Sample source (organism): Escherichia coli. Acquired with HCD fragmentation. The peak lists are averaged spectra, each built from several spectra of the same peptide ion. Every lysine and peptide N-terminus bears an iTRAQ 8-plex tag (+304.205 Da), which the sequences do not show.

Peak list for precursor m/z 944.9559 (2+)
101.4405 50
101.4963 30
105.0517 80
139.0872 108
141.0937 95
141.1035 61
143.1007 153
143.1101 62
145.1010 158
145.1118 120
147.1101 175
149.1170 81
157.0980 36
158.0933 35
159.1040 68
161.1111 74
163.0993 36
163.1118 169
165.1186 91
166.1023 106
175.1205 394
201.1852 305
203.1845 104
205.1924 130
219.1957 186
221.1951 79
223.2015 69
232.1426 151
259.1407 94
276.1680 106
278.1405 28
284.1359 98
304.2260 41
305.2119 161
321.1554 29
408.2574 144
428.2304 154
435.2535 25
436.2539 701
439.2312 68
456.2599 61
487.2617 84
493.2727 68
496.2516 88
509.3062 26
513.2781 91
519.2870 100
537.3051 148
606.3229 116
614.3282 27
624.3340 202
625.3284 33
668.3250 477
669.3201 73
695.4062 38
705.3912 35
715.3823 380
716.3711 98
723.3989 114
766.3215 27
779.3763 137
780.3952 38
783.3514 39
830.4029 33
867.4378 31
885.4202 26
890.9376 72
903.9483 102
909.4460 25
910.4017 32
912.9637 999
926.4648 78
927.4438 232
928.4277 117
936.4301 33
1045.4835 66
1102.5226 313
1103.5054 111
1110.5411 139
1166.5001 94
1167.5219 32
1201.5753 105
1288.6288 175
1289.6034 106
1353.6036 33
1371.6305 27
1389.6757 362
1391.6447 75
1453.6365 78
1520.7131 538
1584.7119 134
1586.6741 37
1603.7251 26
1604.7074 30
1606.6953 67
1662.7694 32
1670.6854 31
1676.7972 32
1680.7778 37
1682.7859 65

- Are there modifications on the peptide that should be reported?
  Yes, record oxidation on M13.

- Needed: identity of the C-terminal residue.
  Arginine, written R.

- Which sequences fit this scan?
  {"MTSVGSQDTTGPM[Oxidation]TR": "confident, 99%"}

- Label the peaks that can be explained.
  912.9637 parent-CH4SO++, 436.2539 b1, 175.1205 y1, 715.3823 y7-CH4SO, 1389.6757 y14-CH4SO, 1102.5226 y11-CH4SO, 624.3340 b3, 1288.6288 y13-CH4SO, 305.2119 tag ion, 537.3051 b2, 408.2574 a1, 1110.5411 b8, 779.3763 y7, 606.3229 b3-H2O, 723.3989 b4, 276.1680 y2, 1201.5753 y12-CH4SO, 519.2870 b2-H2O, 259.1407 y2-NH3, 1166.5001 y11, 513.2781 y5-CH4SO, 1453.6365 y14, 1045.4835 y10-CH4SO, 456.2599 y4-CH4SO, 695.4062 a4, 158.0933 y1-NH3, 705.3912 b4-H2O, 936.4301 parent-NH3++, 625.3284 b3 13C, 830.4029 y8-CH4SO, 1167.5219 y11 13C, 867.4378 b6, 614.3282 y6-CH4SO, 509.3062 a2